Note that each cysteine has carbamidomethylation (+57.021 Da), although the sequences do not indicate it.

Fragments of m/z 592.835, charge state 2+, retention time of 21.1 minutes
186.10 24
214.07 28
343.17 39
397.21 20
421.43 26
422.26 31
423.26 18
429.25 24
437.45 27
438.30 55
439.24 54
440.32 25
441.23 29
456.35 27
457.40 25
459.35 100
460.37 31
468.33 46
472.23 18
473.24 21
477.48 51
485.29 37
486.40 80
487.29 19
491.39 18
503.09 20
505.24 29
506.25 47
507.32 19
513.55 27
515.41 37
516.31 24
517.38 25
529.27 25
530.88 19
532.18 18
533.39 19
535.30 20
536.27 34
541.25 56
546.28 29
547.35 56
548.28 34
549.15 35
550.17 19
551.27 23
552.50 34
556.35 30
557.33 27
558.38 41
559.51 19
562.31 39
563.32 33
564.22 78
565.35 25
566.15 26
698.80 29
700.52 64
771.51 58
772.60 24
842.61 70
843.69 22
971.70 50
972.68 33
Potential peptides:
* NVEAAIKPNTK, very high
PTMs: none; Calculated monoisotopic mass: 1183.6561 Da; Intensity explained: 31%; Backbone bonds with an ion: 5 of 10; Taxon: Trypanosoma cruzi; Precursor neutral mass: 1183.655 Da; Order not fixed by the main ion series: N1-V2, I6-K7, P8-K11
Assigned peaks:
ion	m/z
y4	459.35
y6	700.52
y7	771.51
y8	842.61
y9	971.70
y9^2	486.40
b2	214.07
b3	343.17
b5	485.29
b4-17	397.21
a2	186.10
y4 isotope	460.37
y7 isotope	772.60
y8 isotope	843.69
y9 isotope	972.68

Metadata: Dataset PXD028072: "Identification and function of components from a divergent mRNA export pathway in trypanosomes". Derived from Trypanosoma cruzi Dm28c. Experimental condition: strain: Dm28c; genotype: wild type. The sample was digested using trypsin. Instrument used: LTQ Orbitrap XL ETD. Fragments were measured at unit resolution, so match them within 0.5 m/z.